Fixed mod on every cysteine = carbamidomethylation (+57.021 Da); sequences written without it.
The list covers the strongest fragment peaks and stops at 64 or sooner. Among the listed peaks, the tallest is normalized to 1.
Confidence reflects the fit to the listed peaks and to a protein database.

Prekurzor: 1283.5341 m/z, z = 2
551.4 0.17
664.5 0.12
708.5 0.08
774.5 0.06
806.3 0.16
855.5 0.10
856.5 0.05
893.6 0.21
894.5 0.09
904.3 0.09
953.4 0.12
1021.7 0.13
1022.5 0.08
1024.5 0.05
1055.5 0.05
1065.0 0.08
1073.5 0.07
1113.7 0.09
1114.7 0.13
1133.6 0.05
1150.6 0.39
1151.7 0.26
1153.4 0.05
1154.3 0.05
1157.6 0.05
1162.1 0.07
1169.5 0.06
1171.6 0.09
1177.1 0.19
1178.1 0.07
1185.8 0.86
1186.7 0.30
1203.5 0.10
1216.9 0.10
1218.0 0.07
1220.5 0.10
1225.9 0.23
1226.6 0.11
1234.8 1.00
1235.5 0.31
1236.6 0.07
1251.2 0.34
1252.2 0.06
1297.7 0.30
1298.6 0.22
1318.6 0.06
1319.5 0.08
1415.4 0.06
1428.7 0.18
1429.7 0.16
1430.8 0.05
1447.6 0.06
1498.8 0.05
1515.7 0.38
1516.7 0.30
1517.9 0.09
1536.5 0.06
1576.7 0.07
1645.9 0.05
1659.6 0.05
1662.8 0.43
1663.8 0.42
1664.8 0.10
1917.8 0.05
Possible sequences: {"IEGGS[Phospho]S[Phospho]NVFSMFEQTQIQEFK": "99%"}
Molecular formula: C106H162N26O42P2S; Monoisotopic mass: 2565.0536 Da; Precursor error: +0.0 ppm; Bonds covered: 9 of 20; Observed mass: 2565.054 Da
Fragment assignments:
551.4,y4
664.5,y5
774.5,y6-H2O
806.3,b8-H3PO4
893.6,y7
894.5,y7 isotope
904.3,b8
953.4,b9-H3PO4
1021.7,y8
1022.5,y8 isotope
1113.7,y19-H3PO4++
1133.6,y9-NH3
1150.6,y9
1151.7,y9 isotope
1171.6,b11-H3PO4
1234.8,precursor-H3PO4++
1297.7,y10
1298.6,y10 isotope
1318.6,b12-H3PO4
1428.7,y11
1429.7,y11 isotope
1447.6,b13-H3PO4
1498.8,y12-NH3
1515.7,y12
1516.7,y12 isotope
1645.9,y13-NH3
1662.8,y13
1663.8,y13 isotope
1917.8,b17-H3PO4

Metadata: The biological material was derived from Mus musculus. Sample details: material: heart; extract: phosphopeptide enrichment (Fe-IMAC); method: LTQ Orbitrap Velos, CID ion trap MS/MS. Digest: trypsin. Dissociation method: CID. The fragment scans are low resolution (about ±0.5 m/z).